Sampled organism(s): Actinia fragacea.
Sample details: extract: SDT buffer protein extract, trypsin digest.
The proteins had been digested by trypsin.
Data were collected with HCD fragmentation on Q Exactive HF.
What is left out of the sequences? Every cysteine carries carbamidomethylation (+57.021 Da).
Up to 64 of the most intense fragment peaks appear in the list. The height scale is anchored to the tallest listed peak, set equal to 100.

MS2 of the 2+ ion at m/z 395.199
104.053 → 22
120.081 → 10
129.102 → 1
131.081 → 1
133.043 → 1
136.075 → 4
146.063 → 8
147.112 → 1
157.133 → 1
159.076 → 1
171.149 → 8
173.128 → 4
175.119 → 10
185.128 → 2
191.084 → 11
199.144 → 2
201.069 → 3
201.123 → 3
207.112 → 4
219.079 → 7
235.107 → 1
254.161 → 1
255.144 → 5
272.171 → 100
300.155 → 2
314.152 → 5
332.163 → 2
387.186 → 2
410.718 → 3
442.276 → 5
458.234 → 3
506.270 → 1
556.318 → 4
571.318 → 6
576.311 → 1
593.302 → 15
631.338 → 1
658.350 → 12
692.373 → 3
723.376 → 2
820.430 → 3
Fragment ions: 175.119 = y1; 272.171 = y2; 571.318 = y5; 658.350 = y6; 219.079 = b2; 254.161 = y2-H2O; 255.144 = y2-NH3; 201.069 = b2-H2O; 191.084 = a2; 131.081 = SA-CO internal; 157.133 = AL-CO internal; 159.076 = SA internal; 185.128 = AL internal; 300.155 = ALD internal; 387.186 = SALD internal; 104.053 = imm(M)
Suggested sequence: MSALDPR, likely; else MSLADPR, long shot